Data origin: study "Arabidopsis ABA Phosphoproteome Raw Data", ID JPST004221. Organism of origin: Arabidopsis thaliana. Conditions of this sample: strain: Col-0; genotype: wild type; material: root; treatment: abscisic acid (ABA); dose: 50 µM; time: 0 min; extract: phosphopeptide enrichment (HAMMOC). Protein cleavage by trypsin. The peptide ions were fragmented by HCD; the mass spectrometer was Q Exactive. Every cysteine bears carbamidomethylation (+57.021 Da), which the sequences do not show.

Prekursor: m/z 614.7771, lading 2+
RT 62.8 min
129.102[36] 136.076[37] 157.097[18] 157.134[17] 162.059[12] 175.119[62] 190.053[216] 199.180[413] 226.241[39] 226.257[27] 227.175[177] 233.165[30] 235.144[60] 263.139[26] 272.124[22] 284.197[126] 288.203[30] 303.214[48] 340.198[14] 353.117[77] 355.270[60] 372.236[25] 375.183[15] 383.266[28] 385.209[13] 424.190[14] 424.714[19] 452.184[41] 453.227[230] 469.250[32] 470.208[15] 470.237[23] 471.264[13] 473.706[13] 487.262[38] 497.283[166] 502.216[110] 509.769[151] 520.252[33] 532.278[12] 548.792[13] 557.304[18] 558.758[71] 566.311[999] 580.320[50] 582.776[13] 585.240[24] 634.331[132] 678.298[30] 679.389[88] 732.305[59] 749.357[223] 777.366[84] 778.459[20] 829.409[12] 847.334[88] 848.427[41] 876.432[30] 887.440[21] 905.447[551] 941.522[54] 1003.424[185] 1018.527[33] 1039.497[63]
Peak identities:
| m/z | ion |
|---|---|
| 136.076 | immonium Y |
| 162.059 | a1 |
| 175.119 | y1 |
| 190.053 | b1 |
| 340.198 | y6-H3PO4²⁺ |
| 353.117 | b2 |
| 424.190 | a3 |
| 452.184 | b3 |
| 471.264 | y8-H3PO4²⁺ |
| 497.283 | y4 |
| 520.252 | y8²⁺ |
| 580.320 | y5-H3PO4 |
| 582.776 | prec-CH4SO²⁺ |
| 678.298 | y5 |
| 679.389 | y6-H3PO4 |
| 777.366 | y6 |
| 778.459 | y7-H3PO4 |
| 876.432 | y7 |
| 941.522 | y8-H3PO4 |
| 1039.497 | y8 |
Rank 1: [Acetyl]-M[Oxidation]YVVT[Phospho]PPQR 99%
Chemical formula: C51H82N13O18PS
Share of listed intensity explained: 21%
Order not shown by the fragments: P6-Q8